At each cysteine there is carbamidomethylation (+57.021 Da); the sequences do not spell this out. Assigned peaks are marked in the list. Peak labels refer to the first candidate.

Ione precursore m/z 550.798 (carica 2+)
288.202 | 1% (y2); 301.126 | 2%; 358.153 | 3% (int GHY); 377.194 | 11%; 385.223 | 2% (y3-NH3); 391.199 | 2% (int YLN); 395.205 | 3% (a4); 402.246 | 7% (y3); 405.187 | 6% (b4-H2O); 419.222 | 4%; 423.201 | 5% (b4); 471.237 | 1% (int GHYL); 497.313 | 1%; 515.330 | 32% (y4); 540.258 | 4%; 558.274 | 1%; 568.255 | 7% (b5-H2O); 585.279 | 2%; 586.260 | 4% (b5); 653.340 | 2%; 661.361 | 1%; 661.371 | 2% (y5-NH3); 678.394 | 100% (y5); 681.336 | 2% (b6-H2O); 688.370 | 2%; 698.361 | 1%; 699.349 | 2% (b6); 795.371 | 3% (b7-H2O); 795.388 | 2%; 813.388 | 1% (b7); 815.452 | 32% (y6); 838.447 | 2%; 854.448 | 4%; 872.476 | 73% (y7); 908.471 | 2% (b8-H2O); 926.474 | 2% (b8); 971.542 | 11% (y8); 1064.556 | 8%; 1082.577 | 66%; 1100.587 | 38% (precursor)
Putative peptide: EVGHYLNLR
Confidence in the match: near certain, 99%
Matched intensity: 75%
Cleavages seen: 8 of 8
Observed mass: 1099.581 Da

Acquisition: Species: Chryseobacterium nematophagum. Conditions of this sample: material: culture supernatant (secreted proteins); genotype: wild type; time: overnight culture; extract: TCA precipitation. The enzyme used for digestion was trypsin. The data come from timsTOF HT.